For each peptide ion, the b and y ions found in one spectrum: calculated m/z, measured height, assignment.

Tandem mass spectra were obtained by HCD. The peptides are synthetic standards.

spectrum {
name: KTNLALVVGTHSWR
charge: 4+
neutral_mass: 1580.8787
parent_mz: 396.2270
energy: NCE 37
             M/Z    intensity [%]       Annotation
         175.119               43             y(1)
         230.150                7             b(2)
         293.148               58          y(4) 2+
         343.672               18          y(5) 2+
         344.193               30             b(3)
         361.198               17             y(2)
         372.183               44          y(6) 2+
         421.717               35          y(7) 2+
         448.230               85             y(3)
         457.277               44             b(4)
         471.251                7          y(8) 2+
         528.314               29             b(5)
         585.289               48             y(4)
         641.398                9             b(6)
         686.337               17             y(5)
         743.358              100             y(6)
         842.427               56             y(7)
         941.495                6             y(8)
}

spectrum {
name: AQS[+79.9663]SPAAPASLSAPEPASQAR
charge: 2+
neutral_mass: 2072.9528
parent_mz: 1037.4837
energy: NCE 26
             M/Z    intensity [%]       Annotation
         175.119                3             y(1)
         200.103                4             b(2)
         246.156                2             y(2)
         367.101                2             b(3)
         454.133                1             b(4)
         461.247                4             y(4)
         532.284                2             y(5)
         622.223                5             b(6)
         629.337               24             y(6)
         691.357                7         y(14) 2+
         693.260                9             b(7)
         726.876                4         y(15) 2+
         758.379                3             y(7)
         810.921               42         y(17) 2+
         854.437                6         y(18) 2+
         855.432               61             y(8)
         861.350                5             b(9)
         926.469               20             y(9)
         948.382                2            b(10)
        1013.501               34            y(10)
        1061.466                4            b(11)
        1126.585               10            y(11)
        1148.498                2            b(12)
        1213.617               14            y(12)
        1219.535                4            b(13)
        1284.654                3            y(13)
        1381.707              100            y(14)
        1445.631                2            b(15)
        1452.744               11            y(15)
        1523.781                3            y(16)
        1620.834                6            y(17)
}

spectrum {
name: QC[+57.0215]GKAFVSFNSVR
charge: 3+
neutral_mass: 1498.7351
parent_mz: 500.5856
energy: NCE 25
             M/Z    intensity [%]       Annotation
         175.119                6             y(1)
         238.135                2          y(4) 2+
         274.187                3             y(2)
         289.096                4             b(2)
         311.669               10          y(5) 2+
         346.118                1             b(3)
         346.663                3          b(6) 2+
         355.185               11          y(6) 2+
         361.219               20             y(3)
         396.197                5          b(7) 2+
         404.719                3          y(7) 2+
         439.713                1          b(8) 2+
         474.213                1             b(4)
         475.262               70             y(4)
         545.250                2             b(5)
         606.330               18         y(11) 2+
         622.331               43             y(5)
         686.346               13         y(12) 2+
         692.318                9             b(6)
         709.363              100             y(6)
         791.387                2             b(7)
         808.431               12             y(7)
         878.419                1             b(8)
         955.500                3             y(8)
        1026.537                2             y(9)
}

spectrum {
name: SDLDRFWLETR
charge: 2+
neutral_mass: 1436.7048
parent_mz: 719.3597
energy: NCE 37
             M/Z    intensity [%]       Annotation
         175.119               40             y(1)
         203.066               14             b(2)
         276.167              100             y(2)
         316.150                4             b(3)
         405.209               10             y(3)
         431.177                5             b(4)
         460.717                2          b(7) 2+
         504.275               40          y(7) 2+
         518.293               15             y(4)
         561.788                3          y(8) 2+
         587.278               11             b(5)
         618.330               64          y(9) 2+
         675.844                1         y(10) 2+
         704.373               30             y(5)
         734.347                7             b(6)
         851.441               29             y(6)
         920.426               12             b(7)
        1033.510               12             b(8)
        1162.553               19             b(9)
        1263.600                2            b(10)
}

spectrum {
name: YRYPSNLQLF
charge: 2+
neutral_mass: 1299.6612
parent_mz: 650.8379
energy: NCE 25
             M/Z    intensity [%]       Annotation
         166.086               22             y(1)
         279.170               51             y(2)
         320.172                7             b(2)
         391.185                4          b(6) 2+
         407.229                6             y(3)
         447.727               31          b(7) 2+
         483.235                8             b(3)
         511.756               61          b(8) 2+
         568.298               55          b(9) 2+
         667.320                5             b(5)
         781.363               24             b(6)
         818.441                3             y(7)
         894.447               32             b(7)
         981.504                3             y(8)
        1022.505              100             b(8)
        1135.589               12             b(9)
}

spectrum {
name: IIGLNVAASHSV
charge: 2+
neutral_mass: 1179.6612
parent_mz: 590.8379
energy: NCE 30
             M/Z    intensity [%]       Annotation
         118.086                5             y(1)
         205.118                4             y(2)
         227.175               36             b(2)
         284.197               36             b(3)
         342.177               15             y(3)
         397.281                3             b(4)
         429.209               15             y(4)
         500.246               16             y(5)
         534.296                8         y(11) 2+
         571.283               40             y(6)
         670.352               18             y(7)
         784.395               31             y(8)
         897.479                9             y(9)
         954.500              100            y(10)
        1067.584                8            y(11)
}

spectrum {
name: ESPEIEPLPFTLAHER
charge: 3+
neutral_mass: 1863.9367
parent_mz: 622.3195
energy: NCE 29
             M/Z    intensity [%]       Annotation
         175.119                5             y(1)
         217.082                6             b(2)
         221.114                1          y(3) 2+
         256.632                2          y(4) 2+
         304.162                4             y(2)
         313.174                2          y(5) 2+
         314.135                1             b(3)
         363.698                6          y(6) 2+
         437.233                3          y(7) 2+
         441.220               14             y(3)
         443.177                2             b(4)
         485.759              100          y(8) 2+
         512.258               21             y(4)
         542.301                9          y(9) 2+
         556.261                4             b(5)
         590.827               51         y(10) 2+
         625.342               17             y(5)
         655.349               14         y(11) 2+
         685.304                2             b(6)
         711.891               16         y(12) 2+
         726.389               31             y(6)
         776.412                8         y(13) 2+
         824.938               16         y(14) 2+
         873.458               14             y(7)
         895.441                1             b(8)
         970.510               79             y(8)
        1083.595                5             y(9)
        1180.647               27            y(10)
        1309.690                2            y(11)
}

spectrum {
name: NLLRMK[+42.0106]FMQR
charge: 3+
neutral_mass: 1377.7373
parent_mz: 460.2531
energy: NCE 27
             M/Z    intensity [%]       Annotation
         175.119                3             y(1)
         228.134                5             b(2)
         303.178                3             y(2)
         434.218                8             y(3)
         519.770               17          y(7) 2+
         576.312              100          y(8) 2+
         581.286               14             y(4)
         632.854               13          y(9) 2+
         751.392                2             y(5)
}

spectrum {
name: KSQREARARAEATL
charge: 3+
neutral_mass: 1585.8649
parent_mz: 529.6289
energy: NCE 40
             M/Z    intensity [%]       Annotation
         132.102               23             y(1)
         233.150               14             y(2)
         428.741                7          b(7) 2+
         479.775              100          y(9) 2+
         500.294                7             b(4)
         542.310                2          b(9) 2+
         544.296                3         y(10) 2+
         629.337               39             b(5)
         642.350                3         b(11) 2+
         660.367                5             y(6)
         677.869                8         b(12) 2+
         686.376                2         y(12) 2+
         700.374                2             b(6)
         729.892               10         y(13) 2+
         731.405                8             y(7)
}

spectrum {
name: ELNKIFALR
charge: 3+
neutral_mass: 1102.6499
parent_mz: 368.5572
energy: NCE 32
             M/Z    intensity [%]       Annotation
         175.119               41             y(1)
         253.658                2          y(4) 2+
         288.203               28             y(2)
         359.240               92             y(3)
         374.247                4          y(6) 2+
         431.269                3          y(7) 2+
         485.272                2             b(4)
         506.309              100             y(4)
         598.356                1             b(5)
         619.393               32             y(5)
         747.488                3             y(6)
}

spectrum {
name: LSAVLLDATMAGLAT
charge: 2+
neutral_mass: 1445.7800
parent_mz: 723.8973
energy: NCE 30
             M/Z    intensity [%]       Annotation
         120.066               58             y(1)
         191.103               75             y(2)
         201.123               36             b(2)
         272.160               42             b(3)
         371.229              100             b(4)
         484.313               55             b(5)
         563.286                6             y(6)
         597.397               24             b(6)
         712.424                8             b(7)
         783.461               16             b(8)
        1143.608               43            b(12)
}

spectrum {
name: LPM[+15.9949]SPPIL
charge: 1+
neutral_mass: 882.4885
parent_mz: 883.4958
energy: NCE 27
             M/Z    intensity [%]       Annotation
         211.144                4             b(2)
         342.239                9             y(3)
         445.212                2             b(4)
         542.264               32             b(5)
         639.317                2             b(6)
         673.359              100             y(6)
         752.401                6             b(7)
}

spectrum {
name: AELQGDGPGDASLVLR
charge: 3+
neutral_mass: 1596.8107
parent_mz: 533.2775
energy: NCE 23
             M/Z    intensity [%]       Annotation
         175.119               11             y(1)
         201.087              100             b(2)
         288.203               11             y(2)
         314.171               40             b(3)
         387.271               14             y(3)
         442.230               26             b(4)
         464.267               20          y(9) 2+
         492.777               29         y(10) 2+
         578.801               66         y(12) 2+
         587.388               14             y(5)
         614.278                9             b(6)
         642.831               63         y(13) 2+
         658.425               23             y(6)
         671.299                9             b(7)
         699.373               69         y(14) 2+
         763.894                6         y(15) 2+
         773.452                9             y(7)
         825.374                3             b(9)
         830.473               11             y(8)
         940.401                9            b(10)
}